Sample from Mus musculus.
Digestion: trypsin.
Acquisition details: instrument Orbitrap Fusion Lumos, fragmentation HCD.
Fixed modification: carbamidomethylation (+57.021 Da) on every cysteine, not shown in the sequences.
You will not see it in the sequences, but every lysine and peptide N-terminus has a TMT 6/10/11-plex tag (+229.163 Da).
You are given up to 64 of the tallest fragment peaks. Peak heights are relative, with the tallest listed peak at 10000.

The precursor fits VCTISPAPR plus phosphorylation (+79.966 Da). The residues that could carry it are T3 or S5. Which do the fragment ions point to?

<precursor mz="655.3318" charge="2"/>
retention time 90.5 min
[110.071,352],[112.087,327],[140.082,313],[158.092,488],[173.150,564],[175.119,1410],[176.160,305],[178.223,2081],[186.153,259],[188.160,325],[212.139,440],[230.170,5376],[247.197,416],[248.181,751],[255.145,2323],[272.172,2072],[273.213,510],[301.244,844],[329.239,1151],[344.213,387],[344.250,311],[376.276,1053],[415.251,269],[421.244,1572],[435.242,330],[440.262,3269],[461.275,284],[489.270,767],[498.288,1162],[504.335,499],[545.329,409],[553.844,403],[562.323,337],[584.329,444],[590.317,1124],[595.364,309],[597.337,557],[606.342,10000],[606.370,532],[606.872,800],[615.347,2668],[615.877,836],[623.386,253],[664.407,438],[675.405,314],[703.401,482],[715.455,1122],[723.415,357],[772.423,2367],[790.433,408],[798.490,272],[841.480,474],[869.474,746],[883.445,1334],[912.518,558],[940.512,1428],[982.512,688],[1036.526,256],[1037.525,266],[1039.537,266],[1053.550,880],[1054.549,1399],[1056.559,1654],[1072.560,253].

S5, not T3, is consistent with b3 at 590.317 and b4 at 703.401. The peptide is VCTIS[+79.9663]PAPR; the site is S5.

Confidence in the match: very strong, 99%
Annotated peaks: 112.087 (immonium R-NH3), 158.092 (y1-NH3), 175.119 (y1), 230.170 (intact tag), 255.145 (y2-NH3), 272.172 (y2), 301.244 (a1), 329.239 (b1), 440.262 (y4), 461.275 (a2), 489.270 (b2), 562.323 (a3), 590.317 (b3), 606.342 (precursor-H3PO4^2+), 675.405 (a4), 703.401 (b4), 723.415 (y7-H3PO4), 772.423 (b5-H3PO4), 869.474 (b6-H3PO4), 883.445 (y8-H3PO4), 940.512 (b7-H3PO4)